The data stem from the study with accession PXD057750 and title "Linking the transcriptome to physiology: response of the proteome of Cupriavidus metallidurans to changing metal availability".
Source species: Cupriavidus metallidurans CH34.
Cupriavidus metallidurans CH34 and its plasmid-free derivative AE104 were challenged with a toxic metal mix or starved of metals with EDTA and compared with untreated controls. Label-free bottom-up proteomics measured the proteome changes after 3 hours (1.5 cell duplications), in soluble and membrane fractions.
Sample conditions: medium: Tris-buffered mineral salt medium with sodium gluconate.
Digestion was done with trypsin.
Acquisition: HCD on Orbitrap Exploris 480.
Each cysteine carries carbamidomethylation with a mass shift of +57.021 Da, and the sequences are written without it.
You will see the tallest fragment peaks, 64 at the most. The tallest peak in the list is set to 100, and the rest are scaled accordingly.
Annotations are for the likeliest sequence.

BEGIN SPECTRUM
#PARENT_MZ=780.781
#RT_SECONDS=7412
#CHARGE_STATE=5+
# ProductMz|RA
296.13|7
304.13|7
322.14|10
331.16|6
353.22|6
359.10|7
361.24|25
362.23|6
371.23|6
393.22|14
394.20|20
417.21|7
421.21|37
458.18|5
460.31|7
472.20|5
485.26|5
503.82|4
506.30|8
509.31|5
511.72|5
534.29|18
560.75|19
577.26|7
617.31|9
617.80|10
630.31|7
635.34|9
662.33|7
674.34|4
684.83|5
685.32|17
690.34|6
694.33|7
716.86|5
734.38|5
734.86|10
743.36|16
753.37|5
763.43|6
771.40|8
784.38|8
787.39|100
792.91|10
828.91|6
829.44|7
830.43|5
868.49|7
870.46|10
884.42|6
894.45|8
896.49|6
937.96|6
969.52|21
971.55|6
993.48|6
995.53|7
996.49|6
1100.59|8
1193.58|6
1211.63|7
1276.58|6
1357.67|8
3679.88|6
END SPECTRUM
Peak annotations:
ion	m/z
y8	868.49
y9	969.52
y9++	485.26
y10	1100.59
y12	1357.67
y14++	771.40
y15++	828.91
y16++	894.45
y17++	937.96
b6	784.38
b12++	743.36
b13++	792.91
y11-NH3	1211.63
y18-NH3++	993.48
b11-H2O++	684.83
b11-NH3++	685.32
b12-NH3++	734.86
Top candidate: QHQFDKVEM(+15.99)VQVVPSEQSMDALEQMTGHAETILK - 0.90
Monoisotopic mass: 3898.8540 Da
Bonds covered: 11 of 33
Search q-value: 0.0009
Protein match: Serine--tRNA ligase (serS, Q1LQJ5)
Protein positions: 287-320
Organism: Cupriavidus metallidurans
Precursor neutral mass: 3898.869 Da
Order taken from the database: Q1-K6, V7-V12, P14-Q17, A21-L22, E23-Q24, G27-K34